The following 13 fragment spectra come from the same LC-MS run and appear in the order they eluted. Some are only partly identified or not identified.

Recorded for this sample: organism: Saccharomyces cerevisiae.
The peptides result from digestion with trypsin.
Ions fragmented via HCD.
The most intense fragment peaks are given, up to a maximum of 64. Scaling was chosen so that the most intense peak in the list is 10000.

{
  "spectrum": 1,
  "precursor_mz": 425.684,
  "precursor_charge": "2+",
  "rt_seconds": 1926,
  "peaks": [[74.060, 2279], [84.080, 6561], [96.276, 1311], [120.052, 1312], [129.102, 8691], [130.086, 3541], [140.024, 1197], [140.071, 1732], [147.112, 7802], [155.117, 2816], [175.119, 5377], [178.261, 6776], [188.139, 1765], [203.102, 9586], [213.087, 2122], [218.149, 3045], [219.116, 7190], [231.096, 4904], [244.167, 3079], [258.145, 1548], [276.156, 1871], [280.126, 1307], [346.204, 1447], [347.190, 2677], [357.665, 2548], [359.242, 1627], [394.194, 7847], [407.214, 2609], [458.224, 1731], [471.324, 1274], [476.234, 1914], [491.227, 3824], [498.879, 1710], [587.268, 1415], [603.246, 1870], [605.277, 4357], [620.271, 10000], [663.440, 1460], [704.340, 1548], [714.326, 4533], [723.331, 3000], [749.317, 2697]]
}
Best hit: no confident match
Neutral mass: 849.353 Da

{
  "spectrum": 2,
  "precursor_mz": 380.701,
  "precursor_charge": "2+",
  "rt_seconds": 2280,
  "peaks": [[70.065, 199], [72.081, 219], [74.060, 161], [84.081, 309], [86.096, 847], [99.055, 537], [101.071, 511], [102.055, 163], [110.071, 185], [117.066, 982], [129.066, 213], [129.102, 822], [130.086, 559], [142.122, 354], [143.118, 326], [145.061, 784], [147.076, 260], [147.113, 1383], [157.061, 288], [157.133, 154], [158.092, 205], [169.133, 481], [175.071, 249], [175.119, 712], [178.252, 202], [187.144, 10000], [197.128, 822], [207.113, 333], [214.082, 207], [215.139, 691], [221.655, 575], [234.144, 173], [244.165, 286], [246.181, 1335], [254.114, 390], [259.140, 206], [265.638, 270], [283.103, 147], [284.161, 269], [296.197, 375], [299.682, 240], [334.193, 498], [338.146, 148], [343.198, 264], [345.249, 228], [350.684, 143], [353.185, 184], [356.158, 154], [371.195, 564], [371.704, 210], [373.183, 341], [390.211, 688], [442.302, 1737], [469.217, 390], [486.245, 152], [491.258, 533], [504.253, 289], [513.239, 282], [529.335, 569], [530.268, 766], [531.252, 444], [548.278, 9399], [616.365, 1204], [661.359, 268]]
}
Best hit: [+42.0106]-GLASQSR
Confidence in the match: very low, 30%
Other contenders: [+42.0106]-GALSQSR (very low, 5%)
Neutral mass: 759.387 Da
Peaks accounted for, assuming the first: 175.12 is y1, 390.21 is y3, 548.28 is y5, 661.36 is y6, 284.16 is b3, 371.20 is b4, 158.09 is y1-NH3, 373.18 is y3-NH3, 530.27 is y5-H2O, 531.25 is y5-NH3, 265.64 is y5-H2O 2+, 353.19 is b4-H2O, 343.20 is a4, 86.10 is imm. L/I, 101.07 is imm. Q

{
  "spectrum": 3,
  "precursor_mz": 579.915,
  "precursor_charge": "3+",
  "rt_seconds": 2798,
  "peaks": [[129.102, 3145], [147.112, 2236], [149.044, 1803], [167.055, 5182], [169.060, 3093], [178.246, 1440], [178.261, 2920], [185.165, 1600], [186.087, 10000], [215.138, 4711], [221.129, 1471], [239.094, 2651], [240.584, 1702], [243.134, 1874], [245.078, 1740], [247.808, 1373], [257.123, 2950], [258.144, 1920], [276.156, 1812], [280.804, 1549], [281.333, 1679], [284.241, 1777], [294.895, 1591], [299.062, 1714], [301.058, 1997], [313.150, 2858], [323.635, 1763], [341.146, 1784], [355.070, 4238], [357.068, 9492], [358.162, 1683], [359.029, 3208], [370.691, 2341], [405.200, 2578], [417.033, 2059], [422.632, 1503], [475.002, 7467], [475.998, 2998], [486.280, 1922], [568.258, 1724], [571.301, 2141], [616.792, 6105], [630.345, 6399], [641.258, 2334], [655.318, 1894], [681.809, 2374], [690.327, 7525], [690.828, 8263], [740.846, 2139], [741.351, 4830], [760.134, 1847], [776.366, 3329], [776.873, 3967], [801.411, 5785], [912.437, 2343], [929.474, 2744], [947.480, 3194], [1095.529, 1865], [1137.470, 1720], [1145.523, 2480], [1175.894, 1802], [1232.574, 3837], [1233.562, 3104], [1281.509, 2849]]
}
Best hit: IEDVGSDEEDDSGKDK
Confidence in the match: low, 60%
Other contenders: none
Neutral mass: 1736.723 Da
Peaks accounted for: 147.11 is y1, 1137.47 is y10, 1281.51 is y12, 641.26 is y12 2+, 243.13 is b2, 358.16 is b3, 129.10 is y1-H2O, 215.14 is a2
Probable co-eluting peptide: ANATFSSEQGNPKEEK (3+, m/z 579.61): 186.09 is b2, 257.12 is b3, 276.16 is y2, 405.20 is y3, 630.35 is y5, 801.41 is y7, 929.47 is y8, 1232.57 is y11

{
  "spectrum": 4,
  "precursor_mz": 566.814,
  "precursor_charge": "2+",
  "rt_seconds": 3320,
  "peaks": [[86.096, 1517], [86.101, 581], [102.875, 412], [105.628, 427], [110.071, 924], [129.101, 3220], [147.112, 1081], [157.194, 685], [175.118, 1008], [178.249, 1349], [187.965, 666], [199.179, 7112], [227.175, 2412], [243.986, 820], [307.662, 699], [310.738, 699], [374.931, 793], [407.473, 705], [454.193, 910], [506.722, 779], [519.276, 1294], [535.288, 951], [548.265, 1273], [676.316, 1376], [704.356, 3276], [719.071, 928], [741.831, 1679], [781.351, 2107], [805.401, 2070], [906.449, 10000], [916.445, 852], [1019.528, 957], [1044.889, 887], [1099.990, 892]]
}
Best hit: IITTGQGDISK
Confidence in the match: high, 98%
Other contenders: none
Mods: none
Elemental formula: C48H85N13O18
Cleavages seen: 6 of 10
Neutral mass: 1131.613 Da
Peaks accounted for: 147.11 is y1, 519.28 is y5, 704.36 is y7, 805.40 is y8, 906.45 is y9, 1019.53 is y10, 227.18 is b2, 129.10 is y1-H2O, 199.18 is a2, 86.10 is imm. L/I

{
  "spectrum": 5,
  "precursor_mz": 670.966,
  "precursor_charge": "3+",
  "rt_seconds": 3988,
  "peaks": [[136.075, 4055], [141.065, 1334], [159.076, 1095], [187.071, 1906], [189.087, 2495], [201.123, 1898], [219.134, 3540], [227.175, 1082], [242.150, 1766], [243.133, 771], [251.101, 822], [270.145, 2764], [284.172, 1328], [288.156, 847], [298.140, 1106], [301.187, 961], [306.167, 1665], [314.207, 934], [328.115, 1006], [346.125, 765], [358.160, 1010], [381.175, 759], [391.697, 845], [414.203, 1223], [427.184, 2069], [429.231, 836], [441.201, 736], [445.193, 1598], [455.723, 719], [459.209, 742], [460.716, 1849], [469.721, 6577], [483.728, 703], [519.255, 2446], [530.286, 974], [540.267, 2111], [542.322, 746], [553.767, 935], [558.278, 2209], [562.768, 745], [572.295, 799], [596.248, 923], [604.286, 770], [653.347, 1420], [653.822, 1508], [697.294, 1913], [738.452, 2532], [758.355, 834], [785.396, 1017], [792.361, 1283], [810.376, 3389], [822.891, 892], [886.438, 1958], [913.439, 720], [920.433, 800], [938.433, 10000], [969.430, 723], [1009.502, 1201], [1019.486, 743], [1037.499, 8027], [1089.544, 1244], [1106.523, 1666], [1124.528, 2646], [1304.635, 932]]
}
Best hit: no confident match
Neutral mass: 2009.876 Da

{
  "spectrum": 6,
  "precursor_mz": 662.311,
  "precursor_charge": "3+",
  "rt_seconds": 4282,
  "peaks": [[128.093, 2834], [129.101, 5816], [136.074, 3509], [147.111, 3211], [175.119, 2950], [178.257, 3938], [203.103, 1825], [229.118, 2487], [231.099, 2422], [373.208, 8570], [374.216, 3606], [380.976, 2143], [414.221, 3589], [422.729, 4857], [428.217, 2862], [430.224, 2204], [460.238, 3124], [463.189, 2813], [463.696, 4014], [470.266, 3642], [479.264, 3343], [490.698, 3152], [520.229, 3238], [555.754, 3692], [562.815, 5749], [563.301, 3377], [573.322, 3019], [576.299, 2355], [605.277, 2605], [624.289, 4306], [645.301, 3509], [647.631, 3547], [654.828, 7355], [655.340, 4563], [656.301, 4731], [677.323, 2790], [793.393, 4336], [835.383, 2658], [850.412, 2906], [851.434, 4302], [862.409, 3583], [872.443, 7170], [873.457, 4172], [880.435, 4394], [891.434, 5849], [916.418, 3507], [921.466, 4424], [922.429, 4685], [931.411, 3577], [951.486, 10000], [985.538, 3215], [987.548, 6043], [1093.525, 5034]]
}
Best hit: not identified
Neutral mass: 1983.911 Da

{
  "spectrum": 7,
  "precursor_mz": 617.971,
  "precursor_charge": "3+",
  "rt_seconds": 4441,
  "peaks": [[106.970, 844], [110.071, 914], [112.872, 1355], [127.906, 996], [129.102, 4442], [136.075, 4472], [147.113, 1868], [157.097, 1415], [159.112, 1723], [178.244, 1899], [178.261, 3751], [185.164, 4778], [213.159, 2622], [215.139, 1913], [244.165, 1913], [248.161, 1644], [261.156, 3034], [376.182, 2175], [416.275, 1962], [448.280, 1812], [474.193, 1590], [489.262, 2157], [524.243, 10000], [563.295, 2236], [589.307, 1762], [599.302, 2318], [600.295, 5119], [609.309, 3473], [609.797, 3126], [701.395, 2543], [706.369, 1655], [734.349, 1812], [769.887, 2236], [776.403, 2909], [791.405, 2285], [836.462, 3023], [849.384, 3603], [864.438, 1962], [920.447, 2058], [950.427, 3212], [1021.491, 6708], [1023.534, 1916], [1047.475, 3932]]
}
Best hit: no reliable match
Neutral mass: 1850.891 Da

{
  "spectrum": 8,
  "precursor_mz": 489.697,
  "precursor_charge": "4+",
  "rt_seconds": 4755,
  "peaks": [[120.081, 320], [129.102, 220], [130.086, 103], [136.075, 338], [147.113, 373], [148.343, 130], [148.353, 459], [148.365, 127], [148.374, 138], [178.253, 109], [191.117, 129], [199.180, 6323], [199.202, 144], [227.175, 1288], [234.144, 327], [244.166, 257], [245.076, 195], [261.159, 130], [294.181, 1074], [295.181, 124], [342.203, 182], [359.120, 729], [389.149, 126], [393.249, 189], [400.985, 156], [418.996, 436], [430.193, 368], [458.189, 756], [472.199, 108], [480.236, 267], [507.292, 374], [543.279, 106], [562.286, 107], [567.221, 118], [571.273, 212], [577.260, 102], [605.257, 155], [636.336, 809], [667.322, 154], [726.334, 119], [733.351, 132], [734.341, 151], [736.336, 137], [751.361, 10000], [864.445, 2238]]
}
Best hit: unassigned
Neutral mass: 1954.759 Da
Part of the spectrum fits: LIDENVFK (2+, m/z 489.27): 147.11 is y1, 227.18 is b2, 294.18 is y2, 342.20 is b3, 393.25 is y3, 507.29 is y4, 636.34 is y5, 751.36 is y6, 864.45 is y7

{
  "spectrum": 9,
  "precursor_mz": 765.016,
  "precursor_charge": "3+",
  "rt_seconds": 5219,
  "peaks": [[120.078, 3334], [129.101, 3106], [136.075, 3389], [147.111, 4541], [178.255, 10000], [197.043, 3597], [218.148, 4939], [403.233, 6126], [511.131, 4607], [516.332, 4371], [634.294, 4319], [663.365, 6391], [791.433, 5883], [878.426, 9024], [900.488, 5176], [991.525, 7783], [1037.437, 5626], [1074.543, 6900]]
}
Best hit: no reliable match
Neutral mass: 2292.026 Da

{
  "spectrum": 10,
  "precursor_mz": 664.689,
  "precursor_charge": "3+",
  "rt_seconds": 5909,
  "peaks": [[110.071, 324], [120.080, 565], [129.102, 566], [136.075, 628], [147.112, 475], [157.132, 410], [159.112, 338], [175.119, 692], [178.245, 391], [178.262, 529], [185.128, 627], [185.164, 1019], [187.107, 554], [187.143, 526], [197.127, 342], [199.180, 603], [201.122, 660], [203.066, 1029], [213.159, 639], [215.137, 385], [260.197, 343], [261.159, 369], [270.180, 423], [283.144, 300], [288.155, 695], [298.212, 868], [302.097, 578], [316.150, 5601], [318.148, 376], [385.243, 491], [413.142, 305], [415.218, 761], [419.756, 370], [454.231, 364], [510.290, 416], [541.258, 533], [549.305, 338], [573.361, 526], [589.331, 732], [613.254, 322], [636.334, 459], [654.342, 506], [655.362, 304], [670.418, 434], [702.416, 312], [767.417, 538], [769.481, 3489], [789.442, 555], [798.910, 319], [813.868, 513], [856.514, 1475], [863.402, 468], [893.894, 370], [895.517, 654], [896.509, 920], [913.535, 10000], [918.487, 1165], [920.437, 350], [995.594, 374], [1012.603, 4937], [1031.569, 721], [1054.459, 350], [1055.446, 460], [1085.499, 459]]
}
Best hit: ISLSRIVC[+71.0371]DNTGISTVSR
Confidence in the match: very low, 25%
Other contenders: none
Neutral mass: 1991.045 Da
Peaks accounted for: 175.12 is y1, 549.31 is y5, 201.12 is b2, 670.42 is b6, 769.48 is b7, 385.24 is b7 2+
Probable co-eluting peptide: LALLESLGATVNK (2+, m/z 664.89): 147.11 is y1, 185.13 is b2, 298.21 is b3, 789.44 is y8, 918.49 is y9, 1031.57 is y10

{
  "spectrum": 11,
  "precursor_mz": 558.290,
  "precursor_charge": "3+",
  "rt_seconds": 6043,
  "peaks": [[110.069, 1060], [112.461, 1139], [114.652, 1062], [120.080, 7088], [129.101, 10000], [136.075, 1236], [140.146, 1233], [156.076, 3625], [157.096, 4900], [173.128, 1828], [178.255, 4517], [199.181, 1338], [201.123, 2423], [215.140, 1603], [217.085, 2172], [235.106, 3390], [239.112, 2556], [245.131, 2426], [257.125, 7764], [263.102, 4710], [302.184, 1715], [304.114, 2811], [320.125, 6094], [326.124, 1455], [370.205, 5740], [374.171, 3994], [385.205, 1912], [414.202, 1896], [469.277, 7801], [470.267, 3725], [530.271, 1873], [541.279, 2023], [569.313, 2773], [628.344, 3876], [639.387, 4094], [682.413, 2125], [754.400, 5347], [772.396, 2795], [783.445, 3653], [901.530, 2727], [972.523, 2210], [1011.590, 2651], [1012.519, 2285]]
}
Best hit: none found
Neutral mass: 1671.848 Da

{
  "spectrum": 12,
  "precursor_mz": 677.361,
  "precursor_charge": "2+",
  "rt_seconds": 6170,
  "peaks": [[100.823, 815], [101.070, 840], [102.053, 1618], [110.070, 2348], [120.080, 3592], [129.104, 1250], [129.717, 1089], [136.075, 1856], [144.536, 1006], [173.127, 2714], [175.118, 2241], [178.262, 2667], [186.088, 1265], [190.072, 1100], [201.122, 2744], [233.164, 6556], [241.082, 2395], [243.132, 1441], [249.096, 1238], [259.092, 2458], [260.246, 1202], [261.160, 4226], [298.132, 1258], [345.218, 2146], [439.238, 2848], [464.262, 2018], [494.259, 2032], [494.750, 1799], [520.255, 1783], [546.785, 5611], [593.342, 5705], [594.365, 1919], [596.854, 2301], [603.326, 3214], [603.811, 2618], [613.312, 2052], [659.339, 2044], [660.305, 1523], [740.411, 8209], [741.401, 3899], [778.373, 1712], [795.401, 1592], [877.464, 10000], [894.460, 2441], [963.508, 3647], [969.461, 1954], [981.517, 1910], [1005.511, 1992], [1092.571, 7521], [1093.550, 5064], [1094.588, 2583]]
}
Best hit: unassigned
Neutral mass: 1352.707 Da

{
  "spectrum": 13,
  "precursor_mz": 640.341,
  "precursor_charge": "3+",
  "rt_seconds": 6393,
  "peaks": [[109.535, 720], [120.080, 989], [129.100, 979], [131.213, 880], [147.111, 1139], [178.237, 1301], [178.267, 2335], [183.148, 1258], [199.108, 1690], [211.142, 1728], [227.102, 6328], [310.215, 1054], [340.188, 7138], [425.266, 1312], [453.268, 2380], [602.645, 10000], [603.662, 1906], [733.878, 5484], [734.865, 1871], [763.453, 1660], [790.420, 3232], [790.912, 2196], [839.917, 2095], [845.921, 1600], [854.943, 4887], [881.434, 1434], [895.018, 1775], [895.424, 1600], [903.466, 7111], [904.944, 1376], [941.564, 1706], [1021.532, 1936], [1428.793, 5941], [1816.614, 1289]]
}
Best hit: no peptide assigned
Neutral mass: 1918.001 Da